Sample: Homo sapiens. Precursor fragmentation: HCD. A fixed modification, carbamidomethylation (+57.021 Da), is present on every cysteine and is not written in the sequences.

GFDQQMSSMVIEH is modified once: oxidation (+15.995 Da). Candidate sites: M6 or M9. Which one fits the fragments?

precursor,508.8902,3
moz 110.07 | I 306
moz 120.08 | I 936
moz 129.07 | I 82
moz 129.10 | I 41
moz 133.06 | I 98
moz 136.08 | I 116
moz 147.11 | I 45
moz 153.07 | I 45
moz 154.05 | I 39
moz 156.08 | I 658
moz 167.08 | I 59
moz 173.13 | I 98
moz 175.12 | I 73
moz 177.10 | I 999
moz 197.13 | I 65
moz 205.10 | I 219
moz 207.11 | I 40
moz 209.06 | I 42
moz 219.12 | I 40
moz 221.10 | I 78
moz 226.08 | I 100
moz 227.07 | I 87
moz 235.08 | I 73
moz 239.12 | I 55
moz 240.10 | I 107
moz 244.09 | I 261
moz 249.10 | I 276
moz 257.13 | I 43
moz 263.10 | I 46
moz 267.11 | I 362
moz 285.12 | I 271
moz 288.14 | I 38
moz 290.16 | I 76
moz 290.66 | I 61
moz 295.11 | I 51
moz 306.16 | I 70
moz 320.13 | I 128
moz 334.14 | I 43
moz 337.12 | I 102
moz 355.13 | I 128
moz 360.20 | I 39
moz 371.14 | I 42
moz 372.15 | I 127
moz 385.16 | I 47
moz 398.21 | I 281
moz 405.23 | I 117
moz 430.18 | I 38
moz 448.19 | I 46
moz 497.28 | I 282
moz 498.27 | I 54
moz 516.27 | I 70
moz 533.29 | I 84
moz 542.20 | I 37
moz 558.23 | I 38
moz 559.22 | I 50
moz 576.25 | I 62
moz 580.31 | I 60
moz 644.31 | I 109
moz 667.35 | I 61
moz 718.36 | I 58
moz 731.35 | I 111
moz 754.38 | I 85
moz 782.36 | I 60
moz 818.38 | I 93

Take y5 at 644.31, y6 at 731.35 and y7 at 818.38: this evidence fits M9 and not M6. The modification resides on M9; written in full, GFDQQMSSM(+15.99)VIEH.

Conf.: 99%
Fragment assignments: 110.07 = imm. H, 120.08 = imm. F, 156.08 = y1, 177.10 = a2, 205.10 = b2, 235.08 = int. SM(+15.99), 244.09 = int. DQ, 257.13 = int. QQ, 263.10 = int. FD, 267.11 = y2-H2O, 285.12 = y2, 320.13 = b3, 334.14 = int. SM(+15.99)V, 360.20 = int. M(+15.99)VI, 372.15 = int. DQQ, 398.21 = y3, 430.18 = b4-H2O, 448.19 = b4, 497.28 = y4, 558.23 = b5-H2O, 559.22 = b5-NH3, 576.25 = b5, 580.31 = y5-CH4SO, 644.31 = y5, 667.35 = y6-CH4SO, 731.35 = y6, 754.38 = y7-CH4SO, 818.38 = y7